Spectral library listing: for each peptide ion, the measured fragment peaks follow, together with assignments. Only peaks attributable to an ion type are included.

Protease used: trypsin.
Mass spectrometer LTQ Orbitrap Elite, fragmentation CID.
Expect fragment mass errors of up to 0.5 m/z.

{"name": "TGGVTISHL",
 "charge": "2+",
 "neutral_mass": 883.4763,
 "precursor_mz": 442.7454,
 "ms2": [[570.33, 100.00, "y5+"], [287.13, 37.28, "a4+"], [315.18, 28.56, "b4+"], [571.31, 27.37, "y5+ iso1"], [726.42, 20.46, "y7+"], [216.07, 17.41, "b3+"], [469.29, 16.48, "y4+"], [356.23, 16.08, "y3+"], [398.25, 8.70, "b5-H2O+"], [416.29, 8.41, "b5+"], [669.40, 8.14, "y6+"], [511.34, 7.58, "b6-H2O+"], [159.05, 7.53, "b2+"], [727.44, 6.29, "y7+ iso1"], [783.44, 4.35, "y8+"], [753.43, 3.91, "b8+"], [470.31, 3.59, "y4+ iso1"], [357.26, 3.52, "y3+ iso1"]]}
Probability correct: 0.99

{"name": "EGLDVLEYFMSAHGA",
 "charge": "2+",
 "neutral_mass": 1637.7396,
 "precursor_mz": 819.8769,
 "ms2": [[1125.48, 100.00, "y10+"], [1012.44, 98.88, "y9+"], [883.37, 86.33, "y8+"], [720.25, 67.63, "y7+"], [1126.49, 39.45, "y10+ iso1"], [1013.42, 36.43, "y9+ iso1"], [884.37, 33.79, "y8+ iso1"], [397.15, 31.76, "b4-H2O+"], [573.27, 30.42, "y6+"], [496.31, 27.20, "b5-H2O+"], [721.28, 23.61, "y7+ iso1"], [442.20, 23.25, "y5+"], [738.38, 22.79, "b7-H2O+"], [1197.61, 22.53, "b10+"], [775.41, 17.16, "b14++"], [756.47, 16.75, "b7+"], [919.46, 16.53, "b8+"], [609.33, 16.26, "b6-H2O+"], [901.46, 14.84, "b8-H2O+"], [627.31, 14.37, "b6+"], [1224.55, 13.60, "y11+"], [1339.66, 11.77, "y12+"], [1198.50, 11.07, "b10+ iso1"]]}
Probability correct: 0.99